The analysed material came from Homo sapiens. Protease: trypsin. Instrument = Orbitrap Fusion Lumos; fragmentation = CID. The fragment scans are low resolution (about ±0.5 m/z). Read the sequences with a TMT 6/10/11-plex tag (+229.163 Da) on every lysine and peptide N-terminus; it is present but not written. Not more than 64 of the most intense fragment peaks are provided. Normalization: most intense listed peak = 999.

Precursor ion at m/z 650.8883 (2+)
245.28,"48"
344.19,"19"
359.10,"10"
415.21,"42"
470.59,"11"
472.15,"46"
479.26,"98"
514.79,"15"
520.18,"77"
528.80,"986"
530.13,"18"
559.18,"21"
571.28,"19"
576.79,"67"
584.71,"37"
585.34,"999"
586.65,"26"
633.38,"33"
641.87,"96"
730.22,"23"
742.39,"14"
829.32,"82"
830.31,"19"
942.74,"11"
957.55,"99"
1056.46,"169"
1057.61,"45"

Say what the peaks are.
mz,ion
1056.46,b8
957.55,b7
641.87,p-H2O²⁺
829.32,b6
245.28,y2
472.15,y4
1057.61,b8 iso1
730.22,b5
559.18,b3
344.19,y3
830.31,b6 iso1
359.10,b1

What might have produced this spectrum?
* ESIGNVQVLL [99%]

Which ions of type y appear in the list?
y2, y3 and y4.

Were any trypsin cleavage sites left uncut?
None.

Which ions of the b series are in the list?
b1, b3, b5, b6, b7 and b8.